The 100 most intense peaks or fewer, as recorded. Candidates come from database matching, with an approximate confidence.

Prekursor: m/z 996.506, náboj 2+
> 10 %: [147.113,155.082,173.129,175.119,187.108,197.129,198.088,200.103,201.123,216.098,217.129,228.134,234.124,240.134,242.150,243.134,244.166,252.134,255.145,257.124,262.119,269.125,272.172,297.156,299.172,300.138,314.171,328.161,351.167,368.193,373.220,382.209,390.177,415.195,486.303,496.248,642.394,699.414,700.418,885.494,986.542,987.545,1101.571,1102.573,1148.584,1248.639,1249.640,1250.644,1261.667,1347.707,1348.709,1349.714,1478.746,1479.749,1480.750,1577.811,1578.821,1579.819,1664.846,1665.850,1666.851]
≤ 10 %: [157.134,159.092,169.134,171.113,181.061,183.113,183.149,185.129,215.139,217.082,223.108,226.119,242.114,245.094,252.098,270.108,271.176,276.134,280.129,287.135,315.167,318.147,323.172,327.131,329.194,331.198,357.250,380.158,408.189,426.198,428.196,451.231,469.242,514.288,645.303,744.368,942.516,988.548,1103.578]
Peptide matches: {"AGAQSVMVFDTWGGVLTPR": "99%"}
Molecular formula: C89H138N24O26S; Theoretical neutral mass: 1990.9935 Da; Share of listed intensity explained: 71%; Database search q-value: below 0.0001; Neutral mass: 1990.997 Da
Assignments: 175.119 [y(1)], 272.172 [y(2)], 373.220 [y(3)], 486.303 [y(4)], 642.394 [y(6)], 699.414 [y(7)], 885.494 [y(8)], 986.542 [y(9)], 1101.571 [y(10)], 1248.639 [y(11)], 1347.707 [y(12)], 1478.746 [y(13)], 1577.811 [y(14)], 1664.846 [y(15)], 200.103 [b(3)], 328.161 [b(4)], 415.195 [b(5)], 645.303 [b(7)], 744.368 [b(8)], 255.145 [y(2)-NH3], 496.248 [b(6)-H2O], 187.108 [int(SV)], 197.129 [int(LT-H2O)], 198.088 [int(QS-H2O)], 215.139 [int(LT)], 216.098 [int(QS)], 217.082 [int(DT)], 257.124 [int(GAQ)], 269.125 [int(AQS-H2O)], 287.135 [int(AQS)], 297.156 [int(QSV-H2O)], 300.138 [int(SVM-H2O)], 315.167 [int(QSV)], 318.147 [int(SVM)], 159.092 [W immonium], 700.418 [y(7) 13C], 987.545 [y(9) 13C], 988.548 [y(9) 13C2], 1102.573 [y(10) 13C], 1103.578 [y(10) 13C2], 1249.640 [y(11) 13C], 1250.644 [y(11) 13C2], 1348.709 [y(12) 13C], 1349.714 [y(12) 13C2], 1479.749 [y(13) 13C], 1480.750 [y(13) 13C2], 1578.821 [y(14) 13C], 1579.819 [y(14) 13C2], 1665.850 [y(15) 13C], 1666.851 [y(15) 13C2]

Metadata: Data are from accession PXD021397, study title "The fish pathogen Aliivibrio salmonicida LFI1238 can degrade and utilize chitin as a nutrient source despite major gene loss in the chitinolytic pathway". Origin (species): Aliivibrio salmonicida LFI1238. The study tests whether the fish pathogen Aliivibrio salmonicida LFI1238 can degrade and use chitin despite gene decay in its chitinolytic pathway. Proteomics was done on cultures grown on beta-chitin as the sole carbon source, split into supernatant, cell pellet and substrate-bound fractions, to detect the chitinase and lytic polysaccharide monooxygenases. Recorded for this sample: strain: LFI1238; medium: minimal medium with 1% beta-chitin as sole carbon source; time: mid-exponential phase. Proteolysis was carried out with trypsin. The mass spectrometer used was Q Exactive, with HCD as the fragmentation method.